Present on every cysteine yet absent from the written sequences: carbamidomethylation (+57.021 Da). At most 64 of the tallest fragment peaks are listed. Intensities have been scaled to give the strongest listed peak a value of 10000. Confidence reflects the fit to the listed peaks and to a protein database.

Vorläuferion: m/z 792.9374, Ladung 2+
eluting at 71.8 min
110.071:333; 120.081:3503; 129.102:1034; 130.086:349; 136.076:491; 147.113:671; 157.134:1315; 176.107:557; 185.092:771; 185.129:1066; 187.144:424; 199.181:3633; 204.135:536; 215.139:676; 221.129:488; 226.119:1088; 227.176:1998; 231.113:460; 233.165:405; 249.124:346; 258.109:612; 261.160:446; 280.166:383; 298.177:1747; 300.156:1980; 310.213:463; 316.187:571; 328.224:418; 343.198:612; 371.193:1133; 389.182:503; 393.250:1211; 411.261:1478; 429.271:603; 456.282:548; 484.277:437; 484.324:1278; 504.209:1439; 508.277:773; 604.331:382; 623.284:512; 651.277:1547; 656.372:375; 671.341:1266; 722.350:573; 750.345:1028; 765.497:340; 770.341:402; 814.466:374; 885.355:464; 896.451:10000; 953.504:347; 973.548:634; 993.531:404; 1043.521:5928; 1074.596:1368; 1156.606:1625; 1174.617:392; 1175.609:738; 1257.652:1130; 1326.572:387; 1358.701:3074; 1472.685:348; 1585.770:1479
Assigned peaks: 147.11 is y1, 393.25 is y3, 508.28 is y4, 671.34 is y5, 896.45 is y7, 1043.52 is y8, 1156.61 is y9, 1257.65 is y10, 1358.70 is y11, 227.18 is b2, 328.22 is b3, 429.27 is b4, 129.10 is y1-H2O, 130.09 is y1-NH3, 310.21 is b3-H2O, 411.26 is b4-H2O, 1174.62 is b10-H2O, 1175.61 is b10-NH3, 199.18 is a2, 187.14 is IT-CO internal, 215.14 is IT internal, 226.12 is PQ internal, 233.17 is LF-CO internal, 261.16 is LF internal, 298.18 is ITT-H2O internal, 316.19 is ITT internal, 389.18 is PQY internal, 504.21 is PQYD internal, 651.28 is PQYDF internal, 750.35 is PQYDFV internal, 120.08 is imm(F), 136.08 is imm(Y)
Best candidate: IITTLFPQYDFVK, confident
PTMs: none
Explained intensity: 70%
Bond coverage: 9 of 12
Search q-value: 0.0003

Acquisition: The protein sample was treated with trypsin for digestion. Recorded on Orbitrap Exploris 480.